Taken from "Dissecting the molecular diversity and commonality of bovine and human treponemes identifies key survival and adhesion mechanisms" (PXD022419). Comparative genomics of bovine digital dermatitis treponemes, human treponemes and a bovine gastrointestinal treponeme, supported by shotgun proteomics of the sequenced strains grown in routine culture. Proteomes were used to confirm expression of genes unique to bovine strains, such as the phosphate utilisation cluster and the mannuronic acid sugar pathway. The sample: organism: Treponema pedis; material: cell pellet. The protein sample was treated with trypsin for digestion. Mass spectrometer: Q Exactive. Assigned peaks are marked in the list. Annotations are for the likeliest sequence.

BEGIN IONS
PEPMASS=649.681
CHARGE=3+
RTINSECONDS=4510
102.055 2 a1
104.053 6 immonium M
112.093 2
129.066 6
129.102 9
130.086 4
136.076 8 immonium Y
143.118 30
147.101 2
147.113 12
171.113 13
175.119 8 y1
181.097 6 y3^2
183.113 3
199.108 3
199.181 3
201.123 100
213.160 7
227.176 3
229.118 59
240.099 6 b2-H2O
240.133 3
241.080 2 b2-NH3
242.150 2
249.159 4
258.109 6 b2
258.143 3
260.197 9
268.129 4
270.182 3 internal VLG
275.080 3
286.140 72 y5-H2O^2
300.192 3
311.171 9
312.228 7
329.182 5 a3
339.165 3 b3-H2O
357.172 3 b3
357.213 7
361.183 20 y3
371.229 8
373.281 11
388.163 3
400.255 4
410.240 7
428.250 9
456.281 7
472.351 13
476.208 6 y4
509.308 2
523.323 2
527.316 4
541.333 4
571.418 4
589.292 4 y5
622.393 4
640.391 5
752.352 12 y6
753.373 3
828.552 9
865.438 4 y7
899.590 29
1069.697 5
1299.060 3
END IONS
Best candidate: EQVLGLPTMLIYIDGER
Assignment confidence: 0.99
Intensity explained: 28%; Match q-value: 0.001; Precursor neutral mass: 1946.021 Da; Residues the ladder does not order: E1-Q2, L4-L10, G15-E16
Probably co-isolated: DLGIAGSIVVLLK, 2+, precursor 649.41. Ions: y1 147.113, b2 229.118, y2 260.197, y3 373.281, y4 472.351, y5 571.418, y8 828.552, y9 899.590, y11 1069.697